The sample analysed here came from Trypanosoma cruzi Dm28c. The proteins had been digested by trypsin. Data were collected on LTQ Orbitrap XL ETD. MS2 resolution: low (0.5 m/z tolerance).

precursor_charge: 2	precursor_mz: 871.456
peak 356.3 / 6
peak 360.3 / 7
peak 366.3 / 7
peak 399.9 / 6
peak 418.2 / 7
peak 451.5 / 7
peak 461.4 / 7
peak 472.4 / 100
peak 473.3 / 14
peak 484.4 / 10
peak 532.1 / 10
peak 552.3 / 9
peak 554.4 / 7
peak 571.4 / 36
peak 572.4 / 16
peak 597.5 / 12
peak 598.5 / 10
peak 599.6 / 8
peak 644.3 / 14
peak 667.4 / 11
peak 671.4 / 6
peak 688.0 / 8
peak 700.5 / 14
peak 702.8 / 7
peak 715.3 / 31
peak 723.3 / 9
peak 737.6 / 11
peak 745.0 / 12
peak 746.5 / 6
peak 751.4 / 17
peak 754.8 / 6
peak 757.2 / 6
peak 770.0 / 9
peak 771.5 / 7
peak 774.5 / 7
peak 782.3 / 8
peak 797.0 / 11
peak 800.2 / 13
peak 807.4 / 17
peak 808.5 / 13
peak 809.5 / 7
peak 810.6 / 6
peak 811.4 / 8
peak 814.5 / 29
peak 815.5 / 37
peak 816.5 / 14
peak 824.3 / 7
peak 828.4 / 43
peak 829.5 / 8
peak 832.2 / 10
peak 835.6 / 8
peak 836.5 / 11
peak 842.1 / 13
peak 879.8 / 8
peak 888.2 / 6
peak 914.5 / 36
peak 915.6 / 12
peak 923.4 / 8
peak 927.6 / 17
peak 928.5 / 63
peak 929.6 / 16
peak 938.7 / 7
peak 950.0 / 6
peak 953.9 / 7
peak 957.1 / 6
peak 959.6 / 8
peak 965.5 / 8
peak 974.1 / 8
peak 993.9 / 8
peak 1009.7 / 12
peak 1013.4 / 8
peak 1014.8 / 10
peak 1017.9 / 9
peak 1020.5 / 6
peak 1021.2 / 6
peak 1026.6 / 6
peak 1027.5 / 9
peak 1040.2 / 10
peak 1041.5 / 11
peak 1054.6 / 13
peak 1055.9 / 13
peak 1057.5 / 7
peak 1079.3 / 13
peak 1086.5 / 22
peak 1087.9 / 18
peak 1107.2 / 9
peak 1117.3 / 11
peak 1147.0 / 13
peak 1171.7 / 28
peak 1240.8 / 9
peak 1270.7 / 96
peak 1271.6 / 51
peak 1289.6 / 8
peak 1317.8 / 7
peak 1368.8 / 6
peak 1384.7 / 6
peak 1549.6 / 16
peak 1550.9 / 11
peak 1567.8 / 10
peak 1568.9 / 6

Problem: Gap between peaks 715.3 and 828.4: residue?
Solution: It works out to 113.1, which fits leucine or isoleucine (L/I) (residue mass 113.1).

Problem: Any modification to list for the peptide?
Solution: Yes, the peptide carries acetylation on the N-terminus.

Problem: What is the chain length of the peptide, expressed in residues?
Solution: 15 amino acid residues.

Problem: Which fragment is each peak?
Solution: 472.4 y4; 473.3 y4 iso1; 554.4 y5-NH3; 571.4 y5; 572.4 y5 iso1; 644.3 b5; 700.5 y6; 715.3 b6; 811.4 b7-NH3; 815.5 y7; 816.5 y7 iso1; 828.4 b7; 829.5 b7 iso1; 914.5 y8; 915.6 y8 iso1; 927.6 b8; 1027.5 y9; 1171.7 b10; 1270.7 b11; 1271.6 b11 iso1; 1567.8 b14

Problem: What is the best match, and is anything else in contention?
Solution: [Acetyl]-MIIEDAIVDEVPTVR (confident, 99%)

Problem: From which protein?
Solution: Exon junction complex component (Y14, Q5EFD1), residues 1 to 15; number of other genes with the same peptide: 2.

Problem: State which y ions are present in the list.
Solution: y4, y5, y6, y7, y8 and y9.

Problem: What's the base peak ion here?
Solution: m/z 472.4: y4, the last 4 residues (PTVR), charge 1+.

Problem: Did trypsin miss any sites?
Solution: None.